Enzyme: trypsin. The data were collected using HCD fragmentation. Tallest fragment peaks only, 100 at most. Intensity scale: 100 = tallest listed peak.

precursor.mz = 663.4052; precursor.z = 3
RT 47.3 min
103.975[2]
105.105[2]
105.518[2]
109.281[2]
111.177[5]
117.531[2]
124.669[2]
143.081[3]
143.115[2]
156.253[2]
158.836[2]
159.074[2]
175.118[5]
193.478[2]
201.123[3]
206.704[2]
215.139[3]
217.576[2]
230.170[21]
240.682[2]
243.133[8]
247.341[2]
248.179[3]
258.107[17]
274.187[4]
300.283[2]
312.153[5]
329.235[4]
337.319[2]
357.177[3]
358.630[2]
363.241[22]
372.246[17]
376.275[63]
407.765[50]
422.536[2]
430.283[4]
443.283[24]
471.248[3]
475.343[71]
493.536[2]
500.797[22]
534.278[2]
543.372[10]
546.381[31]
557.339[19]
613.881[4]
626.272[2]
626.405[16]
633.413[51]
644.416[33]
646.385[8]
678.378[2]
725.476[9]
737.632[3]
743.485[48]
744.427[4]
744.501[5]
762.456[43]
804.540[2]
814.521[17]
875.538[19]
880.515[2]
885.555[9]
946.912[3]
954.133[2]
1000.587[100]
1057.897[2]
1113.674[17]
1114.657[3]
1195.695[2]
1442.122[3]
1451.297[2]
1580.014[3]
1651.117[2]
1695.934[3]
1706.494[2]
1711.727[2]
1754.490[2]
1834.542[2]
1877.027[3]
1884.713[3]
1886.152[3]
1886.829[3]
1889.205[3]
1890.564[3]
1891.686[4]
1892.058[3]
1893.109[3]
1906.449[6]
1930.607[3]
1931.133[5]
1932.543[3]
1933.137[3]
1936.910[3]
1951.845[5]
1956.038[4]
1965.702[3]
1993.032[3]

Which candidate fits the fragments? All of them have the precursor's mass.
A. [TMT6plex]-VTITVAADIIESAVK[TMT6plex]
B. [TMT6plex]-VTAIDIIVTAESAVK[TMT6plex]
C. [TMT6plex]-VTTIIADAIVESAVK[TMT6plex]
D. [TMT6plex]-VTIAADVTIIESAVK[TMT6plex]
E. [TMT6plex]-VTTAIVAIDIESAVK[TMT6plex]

Option A, [TMT6plex]-VTITVAADIIESAVK[TMT6plex].

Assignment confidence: 0.90
Fragment assignments: 1000.59 [b8]; 475.34 [y2]; 376.28 [y1]; 633.41 [y4]; 743.49 [b5]; 762.46 [y5]; 644.42 [b4]; 546.38 [y3]; 230.17 [tag ion]; 875.54 [y6]; 1113.67 [b9]; 258.11 [int AAD]; 814.52 [b6]; 626.41 [b4-H2O]; 543.37 [b3]; 885.56 [b7]; 725.48 [b5-H2O]; 243.13 [int IE]; 430.28 [b2]; 329.24 [b1]; 215.14 [int TI]; 201.12 [int TV]; 357.18 [int VAAD]; 143.08 [int AA]; 471.25 [int DIIE]